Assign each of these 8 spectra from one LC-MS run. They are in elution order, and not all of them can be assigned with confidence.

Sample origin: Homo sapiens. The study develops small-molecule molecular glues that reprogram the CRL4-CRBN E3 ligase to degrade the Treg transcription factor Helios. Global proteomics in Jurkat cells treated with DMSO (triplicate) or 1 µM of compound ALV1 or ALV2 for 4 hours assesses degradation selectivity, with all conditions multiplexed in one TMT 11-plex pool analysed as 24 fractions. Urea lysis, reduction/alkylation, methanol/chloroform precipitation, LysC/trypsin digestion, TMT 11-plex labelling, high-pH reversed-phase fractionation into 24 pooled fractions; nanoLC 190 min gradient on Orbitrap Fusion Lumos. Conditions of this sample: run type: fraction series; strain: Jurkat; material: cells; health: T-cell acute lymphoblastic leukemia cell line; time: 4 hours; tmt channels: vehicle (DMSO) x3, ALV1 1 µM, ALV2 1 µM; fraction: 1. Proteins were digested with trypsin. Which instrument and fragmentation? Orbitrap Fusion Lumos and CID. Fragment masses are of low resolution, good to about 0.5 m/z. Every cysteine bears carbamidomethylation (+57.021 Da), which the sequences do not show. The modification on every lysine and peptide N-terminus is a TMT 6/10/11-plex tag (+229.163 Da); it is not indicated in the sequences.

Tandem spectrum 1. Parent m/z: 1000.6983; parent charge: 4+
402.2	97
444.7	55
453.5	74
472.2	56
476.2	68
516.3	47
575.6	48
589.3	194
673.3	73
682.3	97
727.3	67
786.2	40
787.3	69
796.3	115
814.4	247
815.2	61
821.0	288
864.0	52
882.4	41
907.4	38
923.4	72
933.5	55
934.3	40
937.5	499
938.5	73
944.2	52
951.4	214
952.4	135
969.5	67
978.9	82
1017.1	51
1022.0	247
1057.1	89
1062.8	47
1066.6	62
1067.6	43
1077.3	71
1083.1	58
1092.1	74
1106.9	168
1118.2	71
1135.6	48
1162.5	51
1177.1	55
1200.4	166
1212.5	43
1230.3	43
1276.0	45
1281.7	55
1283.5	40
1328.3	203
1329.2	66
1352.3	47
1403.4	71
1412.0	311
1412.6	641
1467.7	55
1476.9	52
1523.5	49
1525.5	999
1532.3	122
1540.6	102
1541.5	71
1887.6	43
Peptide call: GDNPNSHPEPAPSCEREPSGDENCAEPSAPLPAER
Assignment confidence: secure
Alternative assignments: none in contention
Intensity explained: 72%
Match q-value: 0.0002
Organism: Homo sapiens
What each peak is: {"1525.5": "y28 2+", "1412.6": "y26 2+", "937.5": "y9", "821.0": "b21 3+", "1022.0": "b26 3+", "814.4": "b6", "951.4": "b7", "1328.3": "y24 2+", "589.3": "b9 2+", "1106.9": "b29 3+", "1200.4": "y33 3+", "952.4": "b7 13C", "1532.3": "b26 2+", "796.3": "b6-H2O", "1540.6": "y14", "402.2": "b2", "682.3": "y6", "1057.1": "y29-H2O 3+ or y29-NH3 3+", "938.5": "y9 13C", "673.3": "b11 2+", "923.4": "a7", "1541.5": "y14 13C", "476.2": "b7 2+", "727.3": "b5", "1066.6": "y10", "815.2": "b6 13C", "472.2": "y4", "1135.6": "b19-H2O 2+", "1352.3": "b23 2+", "516.3": "b3", "1067.6": "y10 13C"}

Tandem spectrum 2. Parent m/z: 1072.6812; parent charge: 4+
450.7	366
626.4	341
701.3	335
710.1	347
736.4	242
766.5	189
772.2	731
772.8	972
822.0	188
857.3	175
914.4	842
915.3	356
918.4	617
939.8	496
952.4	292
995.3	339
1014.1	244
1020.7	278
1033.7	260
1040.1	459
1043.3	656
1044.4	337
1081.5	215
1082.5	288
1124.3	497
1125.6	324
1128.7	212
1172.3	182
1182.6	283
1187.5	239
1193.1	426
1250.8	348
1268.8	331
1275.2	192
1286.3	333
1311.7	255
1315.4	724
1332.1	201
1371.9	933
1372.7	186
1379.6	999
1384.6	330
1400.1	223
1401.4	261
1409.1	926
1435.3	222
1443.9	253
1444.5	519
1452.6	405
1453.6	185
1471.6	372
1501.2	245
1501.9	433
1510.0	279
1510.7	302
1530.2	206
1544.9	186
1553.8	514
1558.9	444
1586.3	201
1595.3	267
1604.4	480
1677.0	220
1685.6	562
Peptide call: TSPGTSSAYTSDSPGSYHNEEDEEEDGGEEGM[+15.9949]DEQYR
Assignment confidence: secure
Alternative assignments: none in contention
Intensity explained: 64%
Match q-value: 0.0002
Organism: Homo sapiens
What each peak is: {"1379.6": "b24 2+", "1409.1": "y24 2+", "914.4": "y7", "1315.4": "b23 2+", "1043.3": "y8", "918.4": "b8", "1685.6": "y29 2+", "1444.5": "b25 2+", "1553.8": "y27 2+", "1124.3": "y29 3+", "939.8": "y24 3+", "1604.4": "y28 2+", "1558.9": "b28 2+", "1501.9": "b26 2+", "1193.1": "b21 2+", "1452.6": "y25 2+", "1471.6": "b13", "915.3": "y7 13C", "1250.8": "b22 2+", "710.1": "y5", "1044.4": "y8 13C", "701.3": "y12 2+", "1286.3": "y11", "1384.6": "b12", "952.4": "y16 2+", "1182.6": "b10", "1510.0": "y26 2+", "1595.3": "y28-H2O 2+", "1401.4": "y12", "736.4": "b13 2+", "1400.1": "y24-H2O 2+", "1435.3": "b25-H2O 2+", "1081.5": "b9 or y18 2+", "1128.7": "b20 2+", "1530.2": "b27 2+", "1332.1": "y22 2+", "1172.3": "y9", "857.3": "y6"}

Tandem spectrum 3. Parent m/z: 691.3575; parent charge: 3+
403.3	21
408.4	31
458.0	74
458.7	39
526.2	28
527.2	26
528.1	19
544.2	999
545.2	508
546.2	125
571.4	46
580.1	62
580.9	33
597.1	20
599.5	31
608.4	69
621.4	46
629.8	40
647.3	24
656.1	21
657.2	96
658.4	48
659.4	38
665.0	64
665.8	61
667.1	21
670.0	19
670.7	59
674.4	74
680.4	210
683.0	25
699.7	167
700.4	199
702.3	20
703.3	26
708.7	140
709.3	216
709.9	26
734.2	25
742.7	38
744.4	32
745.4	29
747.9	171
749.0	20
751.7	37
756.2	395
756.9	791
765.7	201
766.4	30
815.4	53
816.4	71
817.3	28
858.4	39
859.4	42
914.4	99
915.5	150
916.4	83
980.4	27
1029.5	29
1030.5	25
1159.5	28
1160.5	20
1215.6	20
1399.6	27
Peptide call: ATENGLVNGENSIPNGTR
Assignment confidence: probable
Alternative assignments: none in contention
Intensity explained: 34%
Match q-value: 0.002
Organism: Homo sapiens
What each peak is: {"544.2": "y5", "756.2": "b13-H2O 2+", "699.7": "b12-H2O 2+ or b12-NH3 2+", "708.7": "b12 2+", "914.4": "b7", "657.2": "y6", "815.4": "b6", "658.4": "y6 13C", "858.4": "y8", "744.4": "y7", "526.2": "y5-H2O", "702.3": "b5"}

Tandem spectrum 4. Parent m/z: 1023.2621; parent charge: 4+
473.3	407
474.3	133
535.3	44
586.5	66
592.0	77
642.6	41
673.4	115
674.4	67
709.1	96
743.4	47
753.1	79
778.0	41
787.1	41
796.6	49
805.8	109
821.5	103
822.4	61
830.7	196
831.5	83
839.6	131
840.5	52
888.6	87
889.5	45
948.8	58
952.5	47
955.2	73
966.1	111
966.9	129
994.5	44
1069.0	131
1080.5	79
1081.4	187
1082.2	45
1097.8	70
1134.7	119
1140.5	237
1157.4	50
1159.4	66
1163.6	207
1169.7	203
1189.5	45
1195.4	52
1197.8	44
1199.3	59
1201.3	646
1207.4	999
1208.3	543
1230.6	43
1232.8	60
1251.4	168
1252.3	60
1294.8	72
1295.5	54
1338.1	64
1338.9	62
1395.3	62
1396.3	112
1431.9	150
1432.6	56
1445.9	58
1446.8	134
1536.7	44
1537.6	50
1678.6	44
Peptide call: SDSHGLSSSLTDSSSPGVGASCRPSSQPIMSQSLPK
Assignment confidence: probable
Alternative assignments: none in contention
Intensity explained: 34%
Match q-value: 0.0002
Organism: Homo sapiens
What each peak is: {"1207.4": "y21 2+", "473.3": "y2", "474.3": "y2 13C", "839.6": "b15 2+", "673.4": "y4", "966.1": "b18 2+", "821.5": "b23 3+", "709.1": "b12 2+", "888.6": "y6", "1080.5": "y18 2+", "674.4": "y4 13C", "586.5": "y3", "1395.3": "y25 2+", "1445.9": "y26 2+", "889.5": "y6 13C", "994.5": "b19 2+"}

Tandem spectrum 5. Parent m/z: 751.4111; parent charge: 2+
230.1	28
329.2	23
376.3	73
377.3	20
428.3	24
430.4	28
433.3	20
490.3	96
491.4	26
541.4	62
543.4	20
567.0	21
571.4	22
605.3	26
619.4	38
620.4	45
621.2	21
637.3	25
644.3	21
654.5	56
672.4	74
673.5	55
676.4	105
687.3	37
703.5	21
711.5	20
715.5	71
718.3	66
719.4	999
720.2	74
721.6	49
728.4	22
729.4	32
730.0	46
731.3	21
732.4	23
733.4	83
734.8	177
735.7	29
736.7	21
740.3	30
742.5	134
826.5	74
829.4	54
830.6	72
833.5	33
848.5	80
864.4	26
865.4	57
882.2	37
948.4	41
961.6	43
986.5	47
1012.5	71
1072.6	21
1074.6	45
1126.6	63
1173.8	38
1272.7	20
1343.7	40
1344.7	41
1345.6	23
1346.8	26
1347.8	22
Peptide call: MYLM[+15.9949]LDNK
Assignment confidence: secure
Alternative assignments: none in contention
Intensity explained: 22%
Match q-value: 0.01
Organism: Homo sapiens
What each peak is: {"742.5": "precursor-H2O 2+", "490.3": "y2", "848.5": "y5-NH3", "376.3": "y1", "1012.5": "b6", "718.3": "y4", "1126.6": "b7", "865.4": "y5", "961.6": "y6-NH3", "619.4": "b3-H2O", "605.3": "y3", "491.4": "y2 13C", "637.3": "b3", "571.4": "y7 2+", "377.3": "y1 13C"}

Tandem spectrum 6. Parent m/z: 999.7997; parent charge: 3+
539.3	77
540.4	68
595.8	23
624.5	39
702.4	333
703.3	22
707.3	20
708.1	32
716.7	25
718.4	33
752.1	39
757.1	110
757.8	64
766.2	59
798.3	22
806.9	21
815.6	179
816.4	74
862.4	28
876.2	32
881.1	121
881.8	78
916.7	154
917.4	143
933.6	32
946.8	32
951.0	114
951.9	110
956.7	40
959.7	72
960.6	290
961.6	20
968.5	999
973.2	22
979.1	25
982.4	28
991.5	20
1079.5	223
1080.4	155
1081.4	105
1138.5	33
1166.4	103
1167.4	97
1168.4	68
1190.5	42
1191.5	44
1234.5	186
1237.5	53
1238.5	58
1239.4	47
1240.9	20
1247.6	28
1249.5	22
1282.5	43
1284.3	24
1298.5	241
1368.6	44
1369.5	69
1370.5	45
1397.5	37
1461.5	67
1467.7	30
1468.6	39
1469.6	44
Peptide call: SMDHFDDIGPSVVMASPGMM[+15.9949]QSGLSR
Assignment confidence: uncertain
Alternative assignments: SMDHFDDIGPSVVMASPGM[+15.9949]MQSGLSR - uncertain
Organism: Homo sapiens
What each peak is (best match): {"1079.5": "y10", "815.6": "b13 2+", "1080.4": "y10 13C", "916.7": "b15 2+", "881.1": "b14 2+", "951.0": "b16-H2O 2+", "757.1": "b12-H2O 2+", "1166.4": "y11", "1237.5": "y12", "1190.5": "b8", "1467.7": "y14", "1247.6": "b9", "982.4": "y9"}

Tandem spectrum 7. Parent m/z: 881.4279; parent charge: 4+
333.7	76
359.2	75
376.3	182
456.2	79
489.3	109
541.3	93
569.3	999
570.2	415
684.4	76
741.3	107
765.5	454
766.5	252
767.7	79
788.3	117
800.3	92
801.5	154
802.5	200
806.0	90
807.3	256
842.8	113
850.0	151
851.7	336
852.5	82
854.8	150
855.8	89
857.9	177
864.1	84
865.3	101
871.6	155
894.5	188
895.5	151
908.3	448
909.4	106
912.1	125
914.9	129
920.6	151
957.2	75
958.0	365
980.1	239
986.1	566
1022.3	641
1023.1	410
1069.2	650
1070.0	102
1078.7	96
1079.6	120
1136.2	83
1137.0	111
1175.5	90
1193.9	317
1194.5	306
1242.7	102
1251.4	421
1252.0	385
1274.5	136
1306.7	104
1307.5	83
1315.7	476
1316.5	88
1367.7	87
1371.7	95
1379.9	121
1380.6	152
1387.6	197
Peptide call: EPLPVEQDDDIEVIVDETSDHTEETSPVR
Assignment confidence: probable
Alternative assignments: none in contention
Intensity explained: 41%
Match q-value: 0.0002
Organism: Homo sapiens
What each peak is: {"569.3": "b3", "1022.3": "y18 2+", "765.5": "b5", "908.3": "y16 2+", "1251.4": "y22 2+", "570.2": "b3 13C", "851.7": "y15 2+", "1193.9": "y21 2+", "766.5": "b5 13C", "894.5": "b6", "1379.9": "y24 2+", "1078.7": "y19 2+", "541.3": "a3 or y5-H2O", "800.3": "y7-NH3", "1367.7": "b10", "1136.2": "y20 2+", "456.2": "b2", "333.7": "b4 2+", "684.4": "b10 2+", "359.2": "b1", "957.2": "y17 2+"}

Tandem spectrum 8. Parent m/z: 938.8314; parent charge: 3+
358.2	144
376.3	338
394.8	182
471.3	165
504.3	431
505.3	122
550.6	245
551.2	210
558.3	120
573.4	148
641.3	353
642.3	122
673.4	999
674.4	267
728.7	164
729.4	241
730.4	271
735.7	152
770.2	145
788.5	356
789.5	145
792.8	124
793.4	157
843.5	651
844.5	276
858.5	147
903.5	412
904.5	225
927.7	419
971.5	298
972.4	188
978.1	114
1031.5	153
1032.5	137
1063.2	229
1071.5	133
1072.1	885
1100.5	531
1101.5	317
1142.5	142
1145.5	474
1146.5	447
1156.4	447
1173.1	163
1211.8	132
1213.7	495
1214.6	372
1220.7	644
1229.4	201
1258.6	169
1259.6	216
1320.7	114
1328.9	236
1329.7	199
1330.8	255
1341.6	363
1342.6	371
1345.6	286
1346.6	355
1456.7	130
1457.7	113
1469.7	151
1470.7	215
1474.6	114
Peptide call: QLSDGIQELQQSLNQDFHQK
Assignment confidence: secure
Alternative assignments: none in contention
Intensity explained: 61%
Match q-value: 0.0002
Organism: Homo sapiens
What each peak is: {"673.4": "b4 or y9 2+", "843.5": "b6", "1100.5": "b8", "1213.7": "b9", "1145.5": "y7", "1156.4": "b18 2+", "504.3": "y2", "903.5": "y5", "1214.6": "b9 13C", "1342.6": "b10 13C", "1341.6": "b10", "788.5": "y4", "641.3": "y3", "376.3": "y1", "1101.5": "b8 13C", "971.5": "b7", "1345.6": "y9", "844.5": "b6 13C", "730.4": "b5", "904.5": "y5 13C", "1229.4": "y19 2+", "972.4": "b7 13C", "394.8": "y4 2+", "1258.6": "y8", "471.3": "b2", "1173.1": "y18 2+", "1031.5": "y6", "735.7": "b11 2+", "1469.7": "b11", "573.4": "y7 2+", "789.5": "y4 13C", "358.2": "b1", "1071.5": "y16 2+", "505.3": "y2 13C", "642.3": "y3 13C", "558.3": "b3"}